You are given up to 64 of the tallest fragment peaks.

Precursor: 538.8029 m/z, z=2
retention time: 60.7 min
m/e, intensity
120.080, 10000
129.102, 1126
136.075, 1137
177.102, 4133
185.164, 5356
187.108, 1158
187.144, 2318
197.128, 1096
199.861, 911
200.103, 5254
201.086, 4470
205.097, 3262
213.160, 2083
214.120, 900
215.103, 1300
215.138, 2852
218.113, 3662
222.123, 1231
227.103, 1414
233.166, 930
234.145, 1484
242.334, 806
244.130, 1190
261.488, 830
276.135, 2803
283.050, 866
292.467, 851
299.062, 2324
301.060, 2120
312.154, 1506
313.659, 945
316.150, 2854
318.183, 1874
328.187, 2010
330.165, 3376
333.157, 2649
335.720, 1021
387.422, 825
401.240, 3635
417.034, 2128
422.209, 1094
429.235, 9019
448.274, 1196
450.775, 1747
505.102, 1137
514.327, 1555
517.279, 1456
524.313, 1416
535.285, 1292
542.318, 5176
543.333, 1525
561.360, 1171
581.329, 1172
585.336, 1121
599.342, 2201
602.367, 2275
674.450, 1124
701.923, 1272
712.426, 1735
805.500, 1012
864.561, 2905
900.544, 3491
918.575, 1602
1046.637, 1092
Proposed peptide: ITDVIIGFQA (0.99)
Elemental formula: C50H81N11O15 | Monoisotopic mass: 1075.5914 Da | Precursor error: -0.1 ppm | Intensity explained: 49% | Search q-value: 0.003 | Organism: Homo sapiens | Measured neutral mass: 1075.591 Da | Peptide ends: one end was not made by the enzyme
Assigned peaks:
- 120.080: imm. F
- 187.144: a(2)
- 197.128: b(2)-H2O
- 200.103: y(2)-H2O
- 201.086: y(2)-NH3
- 215.138: b(2)
- 218.113: y(2)
- 312.154: b(3)-H2O
- 316.150: int(TDV)
- 318.183: int(IGF)
- 328.187: int(DVI)
- 330.165: b(3)
- 333.157: int(GFQ)
- 401.240: a(4)
- 422.209: y(4)
- 429.235: b(4)
- 514.327: a(5)
- 524.313: b(5)-H2O
- 535.285: y(5)
- 542.318: b(5)
- 712.426: b(7)

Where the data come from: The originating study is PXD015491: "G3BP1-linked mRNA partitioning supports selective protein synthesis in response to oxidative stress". Derived from Homo sapiens. Recorded for this sample: strain: PC-3; material: cells; extract: streptavidin pull-down of APEX-biotinylated proteins; silac mix: light empty-vector APEX control and heavy APEX-G3BP1. Peptides were generated by digestion with trypsin. Acquired on Orbitrap Fusion Lumos with HCD.